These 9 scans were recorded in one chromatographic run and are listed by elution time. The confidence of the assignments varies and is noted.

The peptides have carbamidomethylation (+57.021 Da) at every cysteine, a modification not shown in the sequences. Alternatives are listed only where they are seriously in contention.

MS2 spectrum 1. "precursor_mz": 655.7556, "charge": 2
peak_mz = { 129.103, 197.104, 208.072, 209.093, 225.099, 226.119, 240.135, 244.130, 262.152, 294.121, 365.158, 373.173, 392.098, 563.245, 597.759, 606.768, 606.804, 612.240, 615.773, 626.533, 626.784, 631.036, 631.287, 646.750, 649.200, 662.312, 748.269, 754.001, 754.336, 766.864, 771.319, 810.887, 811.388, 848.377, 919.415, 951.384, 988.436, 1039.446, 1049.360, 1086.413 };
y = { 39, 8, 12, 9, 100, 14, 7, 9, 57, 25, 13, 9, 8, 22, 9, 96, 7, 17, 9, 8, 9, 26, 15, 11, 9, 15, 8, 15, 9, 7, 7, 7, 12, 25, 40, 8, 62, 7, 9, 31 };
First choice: SHS[Phospho]AGEVGEDSR (prob. 0.99)
Residues whose order the peaks leave open: G5-E6, G8-D10, S11-R12
Interpreted peaks:
197.104  a2
225.099  b2
262.152  y2
294.121  b3-H3PO4
365.158  b4-H3PO4
392.098  b3
563.245  y5
606.768  prec-H3PO4 2+
612.240  y11 2+
646.750  prec-H2O 2+
649.200  b6
662.312  y6
748.269  b7
848.377  y8
919.415  y9
951.384  b10-H3PO4
988.436  y10-H3PO4
1049.360  b10
1086.413  y10

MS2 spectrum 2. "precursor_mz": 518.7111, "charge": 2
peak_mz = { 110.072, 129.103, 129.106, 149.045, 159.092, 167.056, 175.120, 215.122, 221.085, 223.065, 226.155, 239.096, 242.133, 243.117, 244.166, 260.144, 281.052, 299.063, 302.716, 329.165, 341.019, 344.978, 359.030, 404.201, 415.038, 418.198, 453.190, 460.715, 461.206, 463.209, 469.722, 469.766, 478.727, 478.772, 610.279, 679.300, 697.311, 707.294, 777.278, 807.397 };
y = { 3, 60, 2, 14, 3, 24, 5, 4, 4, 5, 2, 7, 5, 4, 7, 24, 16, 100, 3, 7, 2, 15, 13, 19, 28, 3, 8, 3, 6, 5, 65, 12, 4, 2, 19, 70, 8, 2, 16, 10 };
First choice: MKS[Phospho]FCQR (prob. 0.99)
Residues whose order the peaks leave open: C5-Q6
Interpreted peaks:
175.120  y1
242.133  b2-H2O
243.117  b2-NH3
260.144  b2
329.165  b3-H3PO4
404.201  y6-H3PO4 2+
453.190  y6 2+
463.209  y3
469.722  prec-H3PO4 2+
610.279  y4
679.300  y5-H3PO4
777.278  y5
807.397  y6-H3PO4

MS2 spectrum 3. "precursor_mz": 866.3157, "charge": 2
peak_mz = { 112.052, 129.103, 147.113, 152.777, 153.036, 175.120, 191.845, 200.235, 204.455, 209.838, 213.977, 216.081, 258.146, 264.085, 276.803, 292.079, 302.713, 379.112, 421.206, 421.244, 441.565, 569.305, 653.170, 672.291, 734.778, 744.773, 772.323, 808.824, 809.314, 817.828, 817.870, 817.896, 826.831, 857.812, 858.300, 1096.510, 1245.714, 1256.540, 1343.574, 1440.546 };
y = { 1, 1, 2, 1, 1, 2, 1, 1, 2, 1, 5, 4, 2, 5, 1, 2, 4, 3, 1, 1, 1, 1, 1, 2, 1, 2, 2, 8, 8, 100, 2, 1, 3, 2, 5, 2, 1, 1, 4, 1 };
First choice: CMSCSSYRES[Phospho]QEK (prob. 0.30); or CMSCSS[Phospho]YRESQEK (prob. 0.30); or CMSCS[Phospho]SYRESQEK (prob. 0.25); or CMSCSSY[Phospho]RESQEK (prob. 0.05)
Interpreted peaks under the best match:
129.103  y1-H2O
147.113  y1
258.146  y2-H2O
264.085  a2
292.079  b2
379.112  b3
857.812  prec-NH3 2+
1440.546  y11

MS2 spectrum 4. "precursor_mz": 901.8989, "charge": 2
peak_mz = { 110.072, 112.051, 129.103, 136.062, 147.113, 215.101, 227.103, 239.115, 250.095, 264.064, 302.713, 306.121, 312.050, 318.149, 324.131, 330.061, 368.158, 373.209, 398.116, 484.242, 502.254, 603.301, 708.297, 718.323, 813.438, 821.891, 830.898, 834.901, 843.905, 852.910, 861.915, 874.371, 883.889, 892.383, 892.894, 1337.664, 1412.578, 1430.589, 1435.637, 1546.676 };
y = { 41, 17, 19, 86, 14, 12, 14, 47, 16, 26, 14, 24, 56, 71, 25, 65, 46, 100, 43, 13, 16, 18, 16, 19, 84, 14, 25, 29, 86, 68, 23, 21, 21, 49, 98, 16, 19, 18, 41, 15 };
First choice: HTEPNETT[Phospho]PLTEPEK (prob. 0.65); or HTEPNET[Phospho]TPLTEPEK (prob. 0.35)
Interpreted peaks under the best match:
110.072  immonium H
129.103  y1-H2O
147.113  y1
227.103  internal-EP
239.115  b2
368.158  b3
373.209  y3
484.242  y4-H2O
502.254  y4
603.301  y5
708.297  b6
718.323  y12 2+
813.438  y7
852.910  prec-H3PO4 2+
892.383  b8-H3PO4
892.894  prec-H2O 2+
1337.664  y12-H3PO4
1412.578  b12-H2O
1430.589  b12
1435.637  y12
1546.676  y13-H2O

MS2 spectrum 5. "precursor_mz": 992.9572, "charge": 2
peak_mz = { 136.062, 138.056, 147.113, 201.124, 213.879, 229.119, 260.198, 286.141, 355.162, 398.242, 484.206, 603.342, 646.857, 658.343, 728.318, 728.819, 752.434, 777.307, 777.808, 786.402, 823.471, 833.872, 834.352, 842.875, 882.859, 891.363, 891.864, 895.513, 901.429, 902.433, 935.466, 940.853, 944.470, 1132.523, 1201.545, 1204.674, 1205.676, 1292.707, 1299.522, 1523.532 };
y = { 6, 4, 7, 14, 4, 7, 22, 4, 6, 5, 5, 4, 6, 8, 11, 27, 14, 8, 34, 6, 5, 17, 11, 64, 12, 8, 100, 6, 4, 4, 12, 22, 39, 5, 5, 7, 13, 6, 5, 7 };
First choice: [Gln->pyro-Glu]-QSSGPSSS[Phospho]PAAAAAPEKPGPK (prob. 0.40); or [Gln->pyro-Glu]-QSS[Phospho]GPSSSPAAAAAPEKPGPK (prob. 0.15); or [Gln->pyro-Glu]-QSSGPSS[Phospho]SPAAAAAPEKPGPK (prob. 0.10); or [Gln->pyro-Glu]-QSSGPS[Phospho]SSPAAAAAPEKPGPK (prob. 0.10); or other (prob. 0.25)
Interpreted peaks under the best match:
147.113  y1
398.242  y4
752.434  y7
823.471  y8
834.352  b18-NH3 2+
842.875  b18 2+
1204.674  y13

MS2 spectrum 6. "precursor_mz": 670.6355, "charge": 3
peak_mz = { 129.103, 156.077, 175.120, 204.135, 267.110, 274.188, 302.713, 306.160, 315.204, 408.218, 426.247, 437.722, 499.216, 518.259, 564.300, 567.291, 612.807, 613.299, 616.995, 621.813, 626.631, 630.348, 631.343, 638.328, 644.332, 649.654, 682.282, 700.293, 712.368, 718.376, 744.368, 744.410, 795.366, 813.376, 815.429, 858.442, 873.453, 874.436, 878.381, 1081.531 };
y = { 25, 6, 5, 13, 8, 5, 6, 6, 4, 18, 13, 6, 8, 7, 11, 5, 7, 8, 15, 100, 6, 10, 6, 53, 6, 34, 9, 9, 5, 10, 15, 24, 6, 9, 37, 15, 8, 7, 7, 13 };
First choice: GHSETSTLS[Phospho]SQPSIDEVR (prob. 0.55); or GHSETSTLSS[Phospho]QPSIDEVR (prob. 0.35)
Interpreted peaks under the best match:
175.120  y1
274.188  y2
408.218  y7 2+
518.259  y4
631.343  y5
682.282  b7-H2O
700.293  b7
718.376  y6
795.366  b8-H2O
813.376  b8
815.429  y7

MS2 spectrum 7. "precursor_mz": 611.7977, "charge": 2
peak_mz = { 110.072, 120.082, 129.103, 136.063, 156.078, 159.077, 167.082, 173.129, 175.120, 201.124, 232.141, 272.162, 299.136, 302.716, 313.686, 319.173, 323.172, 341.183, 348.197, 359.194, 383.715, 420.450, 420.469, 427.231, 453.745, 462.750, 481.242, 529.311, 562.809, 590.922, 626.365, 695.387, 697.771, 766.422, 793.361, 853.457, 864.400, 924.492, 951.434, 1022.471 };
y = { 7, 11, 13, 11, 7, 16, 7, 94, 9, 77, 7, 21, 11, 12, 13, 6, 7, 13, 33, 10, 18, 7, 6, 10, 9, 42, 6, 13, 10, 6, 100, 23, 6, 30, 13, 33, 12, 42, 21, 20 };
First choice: VTAT[Phospho]PGSPSLGR (prob. 0.70); or other (prob. 0.30)
Interpreted peaks:
173.129  a2
175.120  y1
201.124  b2
232.141  y2
272.162  b3
427.231  y9-H3PO4 2+
462.750  y10-H3PO4 2+
529.311  y5
562.809  prec-H3PO4 2+
853.457  y9-H3PO4
924.492  y10-H3PO4
951.434  y9
1022.471  y10

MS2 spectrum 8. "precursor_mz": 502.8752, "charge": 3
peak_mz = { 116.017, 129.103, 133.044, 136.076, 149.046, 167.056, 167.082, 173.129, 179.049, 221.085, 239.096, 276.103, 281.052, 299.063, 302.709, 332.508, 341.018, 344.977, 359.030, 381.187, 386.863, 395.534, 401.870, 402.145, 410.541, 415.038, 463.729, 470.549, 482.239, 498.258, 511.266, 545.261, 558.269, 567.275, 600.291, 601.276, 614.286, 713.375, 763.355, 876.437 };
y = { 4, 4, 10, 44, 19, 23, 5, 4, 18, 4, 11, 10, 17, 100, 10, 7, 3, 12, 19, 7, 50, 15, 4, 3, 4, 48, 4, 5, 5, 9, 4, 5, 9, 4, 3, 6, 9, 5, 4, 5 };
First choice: YPDHLHISTS[Phospho]PC (prob. 0.70); or YPDHLHIST[Phospho]SPC (prob. 0.15); or other (prob. 0.15)
Interpreted peaks under the best match:
133.044  immonium C(cam)
136.076  immonium Y
179.049  y1
276.103  y2
482.239  b8 2+
567.275  b10-H3PO4 2+
763.355  b6
876.437  b7

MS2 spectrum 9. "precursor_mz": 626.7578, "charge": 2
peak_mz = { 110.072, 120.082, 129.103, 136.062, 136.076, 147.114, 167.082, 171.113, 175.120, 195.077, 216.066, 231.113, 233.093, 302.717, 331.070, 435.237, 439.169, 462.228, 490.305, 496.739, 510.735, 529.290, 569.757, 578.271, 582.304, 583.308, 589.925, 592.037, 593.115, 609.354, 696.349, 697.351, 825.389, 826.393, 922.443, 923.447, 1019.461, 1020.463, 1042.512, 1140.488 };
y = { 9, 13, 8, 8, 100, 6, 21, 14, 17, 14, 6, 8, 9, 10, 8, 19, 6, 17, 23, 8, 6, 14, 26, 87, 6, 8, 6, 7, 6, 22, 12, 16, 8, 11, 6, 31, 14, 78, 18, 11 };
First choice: YS[Phospho]PENFPYR (prob. 0.99)
Residues whose order the peaks leave open: Y1-S2, P7-Y8
Interpreted peaks:
120.082  immonium F
136.076  immonium Y
175.120  y1
233.093  b2-H3PO4
331.070  b2
435.237  y3
582.304  y4
696.349  y5
825.389  y6
922.443  y7

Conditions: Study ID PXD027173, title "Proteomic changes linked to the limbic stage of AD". Sample source (organism): Homo sapiens. Sample conditions: material: brain tissue, perirhinal cortex; clinical group: Alzheimer's disease (Braak stage III-IV); extract: Fe(III)-IMAC phosphopeptide enrichment. The protease used was trypsin. Precursors were fragmented using HCD; instrument: Q Exactive HF.